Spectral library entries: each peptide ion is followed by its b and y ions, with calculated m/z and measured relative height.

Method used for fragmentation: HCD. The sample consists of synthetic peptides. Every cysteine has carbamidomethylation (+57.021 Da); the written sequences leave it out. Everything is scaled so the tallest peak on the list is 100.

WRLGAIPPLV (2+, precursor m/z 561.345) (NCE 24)
118.09	2	y1+
231.17	1	y2+
328.22	4	y3+
343.19	2	b2+
349.21	1	b6++
397.74	38	b7++
425.28	93	y4+
446.26	34	b8++
502.81	24	b9++
513.29	1	b4+
538.36	1	y5+
584.33	2	b5+
697.41	100	b6+
779.50	1	y8+
794.47	4	b7+
891.52	1	b8+
935.60	1	y9+
1004.60	7	b9+

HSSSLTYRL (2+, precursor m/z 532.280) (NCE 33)
132.10	1	y1+
225.10	50	b2+
288.20	3	y2+
399.16	1	b4+
451.27	4	y3+
466.73	28	b8++
512.25	2	b5+
552.31	11	y4+
613.29	3	b6+
665.40	9	y5+
752.43	17	y6+
839.46	59	y7+
926.49	100	y8+

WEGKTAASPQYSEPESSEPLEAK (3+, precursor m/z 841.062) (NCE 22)
147.11	3	y1+
218.15	7	y2+
316.13	9	b2+
347.19	3	y3+
464.73	2	b9++
501.25	1	b4+
528.76	14	b10++
543.77	92	y10++
557.33	16	y5+
602.29	4	b5+
608.29	4	y11++
610.29	17	b11++
651.81	2	y12++
653.81	10	b12++
673.33	3	b6+
686.37	3	y6+
718.33	36	b13++
733.34	6	y13++
744.37	10	b7+
773.40	6	y7+
831.40	20	b8+
845.89	16	y15++
860.44	9	y8+
874.89	1	b16++
889.41	6	y16++
918.41	2	b17++
982.93	4	b18++
989.48	5	y9+
1056.51	11	b10+
1086.53	100	y10+
1103.53	6	y21++
1152.52	3	b21++
1215.57	8	y11+
1219.57	4	b11+
1302.61	14	y12+
1306.61	3	b12+
1435.65	18	b13+
1465.67	4	y13+

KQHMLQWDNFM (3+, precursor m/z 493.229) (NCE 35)
150.06	100	y1+
197.61	1	b3++
257.16	5	b2+
263.13	1	b4++
297.13	14	y2+
319.68	5	b5++
383.71	19	b6++
394.22	14	b3+
476.74	11	b7++
525.26	13	b4+
534.26	31	b8++
591.28	23	b9++
638.34	10	b5+
664.81	3	b10++
766.40	12	b6+
952.48	1	b7+
1067.51	3	b8+
1181.55	2	b9+

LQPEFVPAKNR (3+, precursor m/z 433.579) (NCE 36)
175.12	9	y1+
209.13	1	y3++
242.15	11	b2+
244.65	1	y4++
289.16	4	y2+
293.18	14	y5++
342.71	1	y6++
416.25	1	y7++
417.26	6	y3+
480.77	1	y8++
488.29	10	y4+
529.29	1	y9++
585.35	100	y5+
615.31	1	b5+
684.42	13	y6+
831.48	23	y7+
960.53	10	y8+

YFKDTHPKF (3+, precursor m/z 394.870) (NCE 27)
166.09	19	y1+
196.12	3	y3++
264.65	9	y4++
294.18	21	y2+
311.14	11	b2+
315.17	48	y5++
372.69	4	y6++
391.23	100	y3+
396.69	8	b6++
436.73	71	y7++
439.23	3	b3+
445.21	1	b7++
509.26	6	b8++
510.27	76	y8++
528.29	5	y4+
554.26	32	b4+
655.31	2	b5+
744.37	37	y6+
792.37	5	b6+
872.46	7	y7+

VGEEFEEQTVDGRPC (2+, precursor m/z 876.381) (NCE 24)
157.10	8	b2+
179.05	2	y1+
276.10	94	y2+
286.14	14	b3+
415.18	29	b4+
432.20	10	y3+
489.22	65	y4+
562.25	18	b5+
604.25	100	y5+
669.29	4	y11++
691.29	20	b6+
703.32	45	y6+
733.81	4	y12++
738.83	16	b13++
787.36	4	b14++
798.34	4	y13++
804.37	72	y7+
820.34	21	b7+
826.85	5	y14++
932.43	48	y8+
948.39	23	b8+
1049.44	15	b9+
1061.47	68	y9+
1148.51	12	b10+
1190.51	59	y10+
1263.54	16	b11+
1320.56	7	b12+
1337.58	43	y11+
1466.62	8	y12+
1476.66	59	b13+
1652.69	1	y14+